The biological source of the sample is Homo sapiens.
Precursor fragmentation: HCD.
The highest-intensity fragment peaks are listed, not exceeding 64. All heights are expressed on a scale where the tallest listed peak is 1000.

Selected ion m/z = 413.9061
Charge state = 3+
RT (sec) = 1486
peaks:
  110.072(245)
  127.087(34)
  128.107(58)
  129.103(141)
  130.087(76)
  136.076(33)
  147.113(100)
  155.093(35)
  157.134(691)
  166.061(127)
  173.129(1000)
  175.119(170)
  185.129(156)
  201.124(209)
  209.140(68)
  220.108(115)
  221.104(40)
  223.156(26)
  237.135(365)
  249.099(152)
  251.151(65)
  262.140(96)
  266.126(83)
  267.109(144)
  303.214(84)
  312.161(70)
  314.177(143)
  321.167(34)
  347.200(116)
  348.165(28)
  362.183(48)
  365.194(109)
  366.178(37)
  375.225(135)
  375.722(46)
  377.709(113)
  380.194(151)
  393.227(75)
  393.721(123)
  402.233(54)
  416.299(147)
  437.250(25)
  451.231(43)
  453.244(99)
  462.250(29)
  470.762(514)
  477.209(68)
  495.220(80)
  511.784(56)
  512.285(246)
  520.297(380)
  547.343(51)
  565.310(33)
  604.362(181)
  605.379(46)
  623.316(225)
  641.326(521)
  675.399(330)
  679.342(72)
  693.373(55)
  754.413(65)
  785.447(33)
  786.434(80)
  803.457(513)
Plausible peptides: {"SIVHQAGMLKR": "99%"}
Modified residues: none
Formula: C53H94N18O14S
Precursor error: +3.8 ppm
Backbone bonds with an ion: 9 of 10
Taxon: Homo sapiens
Observed mass: 1238.696 Da
Order not shown by the fragments: S1-I2
Ions assigned: [(175.119, "y1 +R"), (303.214, "y2 +K"), (416.299, "y3 +L"), (547.343, "y4 +M"), (604.362, "y5 +G"), (675.399, "y6 +A"), (803.457, "y7 +Q"), (402.233, "y7 2+"), (470.762, "y8 2+ +H"), (314.177, "y8 3+"), (520.297, "y9 2+ +V"), (347.200, "y9 3+"), (201.124, "b2 +SI"), (437.250, "b4 +VH"), (565.310, "b5 +Q"), (693.373, "b7 +AG"), (786.434, "y7-NH3"), (393.721, "y7-NH3 2+"), (462.250, "y8-NH3 2+"), (511.784, "y9-NH3 2+"), (173.129, "a2"), (209.140, "internal VH-CO"), (237.135, "internal VH"), (266.126, "internal HQ"), (365.194, "internal VHQ"), (110.072, "imm. H")]